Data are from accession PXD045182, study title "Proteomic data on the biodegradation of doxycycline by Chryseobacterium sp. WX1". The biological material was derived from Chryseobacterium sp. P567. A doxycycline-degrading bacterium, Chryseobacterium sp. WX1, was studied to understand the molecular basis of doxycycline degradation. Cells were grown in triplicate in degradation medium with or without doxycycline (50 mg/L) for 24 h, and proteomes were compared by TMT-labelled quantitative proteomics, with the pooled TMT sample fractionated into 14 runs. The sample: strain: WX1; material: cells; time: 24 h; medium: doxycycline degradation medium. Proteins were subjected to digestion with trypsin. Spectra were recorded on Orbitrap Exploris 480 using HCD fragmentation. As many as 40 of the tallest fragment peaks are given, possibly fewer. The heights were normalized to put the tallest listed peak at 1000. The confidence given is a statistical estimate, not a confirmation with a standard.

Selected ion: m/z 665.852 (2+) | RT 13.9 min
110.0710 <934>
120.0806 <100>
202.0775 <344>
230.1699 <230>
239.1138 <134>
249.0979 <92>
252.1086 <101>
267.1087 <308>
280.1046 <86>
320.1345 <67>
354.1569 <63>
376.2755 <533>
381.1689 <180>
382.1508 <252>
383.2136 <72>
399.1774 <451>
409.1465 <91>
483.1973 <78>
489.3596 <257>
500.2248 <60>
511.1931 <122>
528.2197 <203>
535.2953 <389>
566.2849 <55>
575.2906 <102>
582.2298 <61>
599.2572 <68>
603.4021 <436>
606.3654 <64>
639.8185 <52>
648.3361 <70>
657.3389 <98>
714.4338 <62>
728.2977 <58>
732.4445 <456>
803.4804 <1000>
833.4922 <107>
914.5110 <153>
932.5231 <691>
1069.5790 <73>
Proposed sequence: FNHEAENLK[TMT6plex]
Reliability: 0.98
PTMs: a TMT 6/10/11-plex tag on K9 | Molecular formula: C56[13C]4H92N15[15N]O18 | Bond coverage: 7 of 8 | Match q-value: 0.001 | Neutral mass: 1329.689 Da | Order not fixed by the main ion series: F1-N2
Annotated peaks:
- immonium H, 110.0710
- immonium F, 120.0806
- cleaved tag, 230.1699
- internal HE-CO, 239.1138
- internal HE-H2O, 249.0979
- internal NH, 252.1086
- internal HE, 267.1087
- y1, 376.2755
- b3-H2O, 381.1689
- b3-NH3, 382.1508
- b3, 399.1774
- y2, 489.3596
- a4, 500.2248
- b4-NH3, 511.1931
- b4, 528.2197
- y7++, 535.2953
- b5-NH3, 582.2298
- b5, 599.2572
- y3, 603.4021
- prec-NH3++, 657.3389
- y4-H2O, 714.4338
- b6, 728.2977
- y4, 732.4445
- y5, 803.4804
- y6-H2O, 914.5110
- y6, 932.5231
- y7, 1069.5790